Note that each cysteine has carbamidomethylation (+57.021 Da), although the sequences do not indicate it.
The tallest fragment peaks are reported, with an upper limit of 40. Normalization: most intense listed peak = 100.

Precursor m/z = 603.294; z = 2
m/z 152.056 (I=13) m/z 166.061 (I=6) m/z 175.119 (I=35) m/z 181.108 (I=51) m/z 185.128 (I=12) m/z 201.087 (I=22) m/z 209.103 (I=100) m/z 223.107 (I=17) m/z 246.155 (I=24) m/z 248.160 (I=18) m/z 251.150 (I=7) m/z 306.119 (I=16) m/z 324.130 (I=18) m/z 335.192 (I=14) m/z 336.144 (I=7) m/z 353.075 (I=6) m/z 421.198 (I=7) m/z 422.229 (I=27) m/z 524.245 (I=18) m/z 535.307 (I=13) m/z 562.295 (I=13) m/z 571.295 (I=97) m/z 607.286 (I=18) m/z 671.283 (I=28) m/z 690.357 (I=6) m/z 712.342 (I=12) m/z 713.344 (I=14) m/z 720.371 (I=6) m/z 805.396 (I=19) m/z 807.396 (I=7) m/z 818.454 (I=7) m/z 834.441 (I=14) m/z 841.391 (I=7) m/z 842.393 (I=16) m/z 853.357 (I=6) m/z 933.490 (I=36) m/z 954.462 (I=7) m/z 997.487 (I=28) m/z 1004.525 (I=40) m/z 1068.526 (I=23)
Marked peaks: 248.160 is y2 +TK, 335.192 is y3 +S, 422.229 is y4 +S, 535.307 is y5 +I, 997.487 is y9, 1068.526 is y10 +A, 209.103 is b2 +HA, 324.130 is b3 +D, 524.245 is b5 +SL, 671.283 is b6 +M(ox), 336.144 is b6(2+), 933.490 is y9-64, 1004.525 is y10-64, 306.119 is b3-18, 607.286 is b6-64, 720.371 is b7-64, 807.396 is b8-64, 181.108 is a2, 571.295 is precursor-64(2+)
Top hit: HADSLM(ox)ISSTK
How sure: confident, 99%
Not ruled out: n/a
Monoisotopic mass: 1204.5758 Da
Share of listed intensity explained: 68%
Cleavages seen: 8 of 10
Taxon: Ruegeria pomeroyi
Neutral mass: 1204.573 Da

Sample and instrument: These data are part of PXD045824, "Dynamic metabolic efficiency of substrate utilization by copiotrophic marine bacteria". Species in the dataset: Alteromonas macleodii and Ruegeria pomeroyi DSS-3. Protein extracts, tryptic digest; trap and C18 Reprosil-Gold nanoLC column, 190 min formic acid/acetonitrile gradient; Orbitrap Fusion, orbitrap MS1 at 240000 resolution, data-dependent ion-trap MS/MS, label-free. Conditions of this sample: strain: DSS-3; material: cells; medium: acetate. Protease: trypsin. MS/MS acquired on Orbitrap Fusion.